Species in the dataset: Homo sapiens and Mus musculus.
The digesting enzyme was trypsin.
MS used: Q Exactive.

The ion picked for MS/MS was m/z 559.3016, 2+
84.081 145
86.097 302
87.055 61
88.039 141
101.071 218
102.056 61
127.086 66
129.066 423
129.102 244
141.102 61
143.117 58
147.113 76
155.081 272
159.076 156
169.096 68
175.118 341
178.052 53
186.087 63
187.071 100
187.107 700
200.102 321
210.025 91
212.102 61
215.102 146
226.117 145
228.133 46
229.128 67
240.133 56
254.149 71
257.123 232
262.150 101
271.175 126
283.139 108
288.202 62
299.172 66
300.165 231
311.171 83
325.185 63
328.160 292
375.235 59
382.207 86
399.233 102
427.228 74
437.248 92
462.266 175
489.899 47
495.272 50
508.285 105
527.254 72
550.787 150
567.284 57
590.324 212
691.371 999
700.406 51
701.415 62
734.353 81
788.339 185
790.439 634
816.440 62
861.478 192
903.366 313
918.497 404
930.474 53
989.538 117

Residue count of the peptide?
Peptide length = 12 residues.

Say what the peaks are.
175.118,y1 +R
262.150,y2 +S
375.235,y3 +L
462.266,y4 +S
590.324,y5 +Q
691.371,y6 +T
790.439,y7 +V
861.478,y8 +A
918.497,y9 +G
989.538,y10 +A
495.272,y10++
129.066,b2 +GA
200.102,b3 +A
257.123,b4 +G
328.160,b5 +A
427.228,b6 +V
101.071,a2
229.128,a4
300.165,a5
399.233,a6
550.787,parent-NH3++
228.133,int(GAV)
299.172,int(AGAV)
86.097,imm. L/I

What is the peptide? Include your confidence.
GAAGAVTQSLSR
Match probability: 99%

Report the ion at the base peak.
The peak at m/z 691.371 is assigned to y6, which represents the last 6 residues (TQSLSR), charge 1+.

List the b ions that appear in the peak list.
b2, b3, b4, b5 and b6.

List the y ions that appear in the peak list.
y1, y2, y3, y4, y5, y6, y7, y8, y9 and y10.

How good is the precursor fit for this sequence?
Against the calculated m/z of 559.3016, the error is -0.1 ppm.